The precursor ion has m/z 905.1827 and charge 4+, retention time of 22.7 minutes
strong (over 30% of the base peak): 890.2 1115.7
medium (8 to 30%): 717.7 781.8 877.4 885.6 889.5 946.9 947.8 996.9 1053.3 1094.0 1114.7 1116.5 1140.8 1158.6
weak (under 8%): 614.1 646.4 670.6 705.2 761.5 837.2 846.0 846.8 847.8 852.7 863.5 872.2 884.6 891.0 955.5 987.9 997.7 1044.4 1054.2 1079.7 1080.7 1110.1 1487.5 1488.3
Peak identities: y5 646.4 | y13++ 717.7 | y14++ 781.8 | y15++ 846.0 | y17++ 946.9 | y18++ 996.9 | y19++ 1053.3 | b9 1079.7 | b11++ 670.6 | b14++ 863.5 | b16-H2O++ 955.5 | b15-H2O++ or y23+++ 890.2
Peptide call: DVMQNHLLQM[+15.9949]LC[+71.0371]LVAMEKPASTNSDDVRDEK, 0.25; else DVM[+15.9949]QNHLLQMLC[+71.0371]LVAMEKPASTNSDDVRDEK, 0.10
Measured neutral mass: 3616.702 Da

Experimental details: Organism(s): Homo sapiens. Experimental condition: strain: HEK293T; material: Flag-immunopurified G6PD from cells; genotype: G6PD site-specific acetyl-lysine K386; extract: in-gel trypsin digest of G6PD band. Proteins were cut into peptides with trypsin. The spectra come from LTQ Orbitrap, and fragmentation was by CID. Fragment tolerance: 0.5 m/z.